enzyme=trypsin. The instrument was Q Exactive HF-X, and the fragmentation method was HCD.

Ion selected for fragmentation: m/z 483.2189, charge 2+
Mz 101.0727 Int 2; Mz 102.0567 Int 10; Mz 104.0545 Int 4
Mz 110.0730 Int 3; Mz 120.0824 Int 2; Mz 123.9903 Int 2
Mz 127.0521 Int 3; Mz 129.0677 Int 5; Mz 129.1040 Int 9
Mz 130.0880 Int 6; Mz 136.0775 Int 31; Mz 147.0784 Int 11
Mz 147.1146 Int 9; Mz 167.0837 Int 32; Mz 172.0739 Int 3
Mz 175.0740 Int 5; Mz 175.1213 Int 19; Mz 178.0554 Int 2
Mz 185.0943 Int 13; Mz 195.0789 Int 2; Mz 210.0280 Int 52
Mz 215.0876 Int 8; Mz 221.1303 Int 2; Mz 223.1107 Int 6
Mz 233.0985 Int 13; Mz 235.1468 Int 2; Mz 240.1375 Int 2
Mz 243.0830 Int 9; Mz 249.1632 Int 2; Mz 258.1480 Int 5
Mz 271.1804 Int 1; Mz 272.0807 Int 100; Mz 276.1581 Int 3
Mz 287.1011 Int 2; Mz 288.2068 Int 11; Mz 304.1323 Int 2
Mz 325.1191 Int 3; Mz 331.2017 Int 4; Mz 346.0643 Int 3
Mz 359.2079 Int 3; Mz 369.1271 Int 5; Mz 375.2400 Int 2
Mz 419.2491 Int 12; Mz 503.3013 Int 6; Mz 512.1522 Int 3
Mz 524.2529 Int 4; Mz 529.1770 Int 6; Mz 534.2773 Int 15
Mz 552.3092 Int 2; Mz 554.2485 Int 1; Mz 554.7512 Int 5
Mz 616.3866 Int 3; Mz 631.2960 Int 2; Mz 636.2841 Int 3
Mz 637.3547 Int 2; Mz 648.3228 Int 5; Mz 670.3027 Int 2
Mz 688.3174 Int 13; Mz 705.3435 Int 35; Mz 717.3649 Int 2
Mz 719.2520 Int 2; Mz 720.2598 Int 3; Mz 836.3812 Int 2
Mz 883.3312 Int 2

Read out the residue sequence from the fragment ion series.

The precursor ion (m/z 483.2189, charge 2+) has a neutral mass of 964.423 Da.

y-ion series, C-terminus onward, starting at 19.018 (water plus a proton):
y1 175.1213: +156.1035 = R
y2 288.2068: +113.0855 = L/I
y3 419.2491: +131.0423 = M
y4 534.2773: +115.0282 = D
y5 648.3228: +114.0455 = N
y6 705.3435: +57.0207 = G
y7 836.3812: +131.0377 = M
Between the last y ion and the whole peptide (MH+): 129.05 = E

Result: EMGNDMIR, 964.411 Da (calculated). The mass differences alone cannot distinguish L from I.

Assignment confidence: 0.99
Peak assignments: y6 = 705.3435, y1 = 175.1213, y4 = 534.2773, a2 = 233.0985, y6-NH3 = 688.3174, y3 = 419.2491, y2 = 288.2068, a1 = 102.0567, b2-H2O = 243.0830, b5-H2O = 529.1770, y5 = 648.3228, imm(M) = 104.0545, y7 = 836.3812, y5-NH3 = 631.2960, int. GND = 287.1011, y2-NH3 = 271.1804